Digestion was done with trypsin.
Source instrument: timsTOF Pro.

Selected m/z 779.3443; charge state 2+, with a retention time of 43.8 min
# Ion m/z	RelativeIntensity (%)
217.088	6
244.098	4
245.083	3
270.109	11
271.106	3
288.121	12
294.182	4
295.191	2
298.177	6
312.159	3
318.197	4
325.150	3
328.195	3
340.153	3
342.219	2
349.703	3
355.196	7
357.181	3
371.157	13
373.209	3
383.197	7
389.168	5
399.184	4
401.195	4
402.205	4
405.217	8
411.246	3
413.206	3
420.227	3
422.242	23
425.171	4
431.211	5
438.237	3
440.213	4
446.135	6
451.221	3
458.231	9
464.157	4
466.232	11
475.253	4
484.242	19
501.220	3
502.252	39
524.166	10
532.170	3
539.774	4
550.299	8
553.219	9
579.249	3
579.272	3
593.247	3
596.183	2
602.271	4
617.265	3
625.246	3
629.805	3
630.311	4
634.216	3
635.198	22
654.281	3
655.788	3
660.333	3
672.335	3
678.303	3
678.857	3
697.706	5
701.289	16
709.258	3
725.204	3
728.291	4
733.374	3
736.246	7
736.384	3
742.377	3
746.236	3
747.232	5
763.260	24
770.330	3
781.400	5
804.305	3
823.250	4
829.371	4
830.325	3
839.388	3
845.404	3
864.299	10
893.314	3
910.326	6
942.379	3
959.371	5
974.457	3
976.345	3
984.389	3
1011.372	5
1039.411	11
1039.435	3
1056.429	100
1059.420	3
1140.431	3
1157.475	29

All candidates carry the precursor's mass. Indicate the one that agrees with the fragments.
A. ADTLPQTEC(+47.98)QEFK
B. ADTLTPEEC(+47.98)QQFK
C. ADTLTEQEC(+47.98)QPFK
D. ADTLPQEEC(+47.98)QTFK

B = ADTLTPEEC(+47.98)QQFK.

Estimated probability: 90%
Peak labels:
294.182 → y2
422.242 → y3
550.299 → y4
701.289 → y5
830.325 → y6
959.371 → y7
1056.429 → y8
1157.475 → y9
579.249 → y9++
288.121 → b3
401.195 → b4
502.252 → b5
405.217 → y3-NH3
1039.411 → y8-NH3
1140.431 → y9-NH3
270.109 → b3-H2O
383.197 → b4-H2O
484.242 → b5-H2O
839.388 → b8-H2O
373.209 → a4
770.330 → prec-H2O++
431.211 → internal DTLT
635.198 → internal PEEC(+47.98)Q
763.260 → internal PEEC(+47.98)QQ